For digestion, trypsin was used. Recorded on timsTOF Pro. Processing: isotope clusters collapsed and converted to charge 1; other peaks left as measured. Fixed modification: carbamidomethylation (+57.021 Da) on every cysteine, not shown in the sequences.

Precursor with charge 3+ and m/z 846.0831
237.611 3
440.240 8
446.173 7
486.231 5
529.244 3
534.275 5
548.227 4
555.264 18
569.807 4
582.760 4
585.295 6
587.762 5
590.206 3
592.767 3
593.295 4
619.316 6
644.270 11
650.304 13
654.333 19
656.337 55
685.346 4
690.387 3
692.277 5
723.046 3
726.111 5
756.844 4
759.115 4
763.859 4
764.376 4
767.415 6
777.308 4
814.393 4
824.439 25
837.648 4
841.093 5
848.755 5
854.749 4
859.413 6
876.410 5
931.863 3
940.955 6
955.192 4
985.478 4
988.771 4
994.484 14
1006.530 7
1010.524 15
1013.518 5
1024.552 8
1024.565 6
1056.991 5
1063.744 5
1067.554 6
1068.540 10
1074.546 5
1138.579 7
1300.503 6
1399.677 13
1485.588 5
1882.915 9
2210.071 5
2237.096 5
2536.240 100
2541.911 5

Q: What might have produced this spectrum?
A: {"VDRDVAPGTLCDVAGWGIVN(+0.98)HAGR": "confident, 98%"}

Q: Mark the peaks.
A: 2536.240 -> precursor, 656.337 -> b6, 824.439 -> y8, 654.333 -> y6, 555.264 -> y5, 1010.524 -> y9, 650.304 -> b12++, 644.270 -> internal-PGTLCD, 1882.915 -> b18, 440.240 -> y4, 1024.552 -> b10, 1138.579 -> y11, 1006.530 -> b10-H2O, 446.173 -> internal-CDVA, 1067.554 -> y10, 940.955 -> y18++, 767.415 -> y7, 585.295 -> b5, 486.231 -> b4, 876.410 -> b17-H2O++, 534.275 -> y10++, 763.859 -> b15++, 756.844 -> y14++, 529.244 -> internal-PGTLC

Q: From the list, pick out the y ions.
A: y4, y5, y6, y7, y8, y9, y10, y11, y14 and y18.

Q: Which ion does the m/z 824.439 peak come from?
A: The peak at m/z 824.439 is the ion y8, which here means the last 8 residues (GIVNHAGR), charge 1+.

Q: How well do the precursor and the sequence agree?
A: Compared with the calculated m/z (846.0836), the error amounts to -0.5 ppm.